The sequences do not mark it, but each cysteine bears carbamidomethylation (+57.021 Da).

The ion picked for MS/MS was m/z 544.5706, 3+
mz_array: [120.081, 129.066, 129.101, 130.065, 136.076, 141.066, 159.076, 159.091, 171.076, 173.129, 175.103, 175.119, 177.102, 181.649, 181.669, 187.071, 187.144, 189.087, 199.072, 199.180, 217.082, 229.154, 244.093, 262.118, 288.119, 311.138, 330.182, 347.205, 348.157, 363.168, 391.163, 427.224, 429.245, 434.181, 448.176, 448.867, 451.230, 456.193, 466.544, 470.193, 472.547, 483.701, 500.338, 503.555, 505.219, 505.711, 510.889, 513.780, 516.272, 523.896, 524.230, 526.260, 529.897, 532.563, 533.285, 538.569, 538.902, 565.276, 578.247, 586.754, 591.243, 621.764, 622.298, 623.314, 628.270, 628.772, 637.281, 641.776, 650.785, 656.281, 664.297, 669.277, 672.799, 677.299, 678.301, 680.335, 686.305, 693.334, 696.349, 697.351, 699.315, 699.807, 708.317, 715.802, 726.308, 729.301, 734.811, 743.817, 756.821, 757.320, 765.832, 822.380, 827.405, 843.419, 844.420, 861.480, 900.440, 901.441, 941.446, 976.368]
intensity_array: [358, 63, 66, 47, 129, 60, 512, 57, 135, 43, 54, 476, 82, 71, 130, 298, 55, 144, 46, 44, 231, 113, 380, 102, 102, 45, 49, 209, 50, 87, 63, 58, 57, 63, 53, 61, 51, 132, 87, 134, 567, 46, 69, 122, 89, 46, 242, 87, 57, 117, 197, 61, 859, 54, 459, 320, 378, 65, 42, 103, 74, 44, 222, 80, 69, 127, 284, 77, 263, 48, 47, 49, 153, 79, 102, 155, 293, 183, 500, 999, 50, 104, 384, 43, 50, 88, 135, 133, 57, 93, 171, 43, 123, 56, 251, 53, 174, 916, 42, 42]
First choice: TDAATLAQEAGNFER plus a calcium ion in place of two protons (+37.947 Da), site not determined
How sure: high
Protein's organism: Mycobacterium tuberculosis
Matched peaks:
120.081 → imm F
175.119 → y1
189.087 → a2
199.072 → b2-H2O
217.082 → b2
288.119 → b3
391.163 → int NFE
448.867 → y12^3
451.230 → y3
472.547 → y13^3
510.889 → y14^3
538.569 → p-H2O^3
538.902 → p-NH3^3
565.276 → y4
578.247 → y10-NH3^2
586.754 → y10^2
622.298 → y5
628.270 → y11-H2O^2
628.772 → y11-NH3^2
637.281 → y11^2
672.799 → y12^2
693.334 → y6
699.315 → y13-H2O^2
699.807 → y13-NH3^2
708.317 → y13^2
756.821 → y14-H2O^2
757.320 → y14-NH3^2
765.832 → y14^2

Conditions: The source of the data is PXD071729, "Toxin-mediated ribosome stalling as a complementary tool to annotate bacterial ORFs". The sample material stems from Mycobacterium tuberculosis H37Rv. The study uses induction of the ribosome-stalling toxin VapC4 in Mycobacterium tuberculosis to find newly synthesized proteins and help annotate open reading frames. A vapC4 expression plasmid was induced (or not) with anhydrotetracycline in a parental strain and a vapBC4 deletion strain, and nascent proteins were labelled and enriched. Digested with trypsin. These spectra were measured on Orbitrap Eclipse.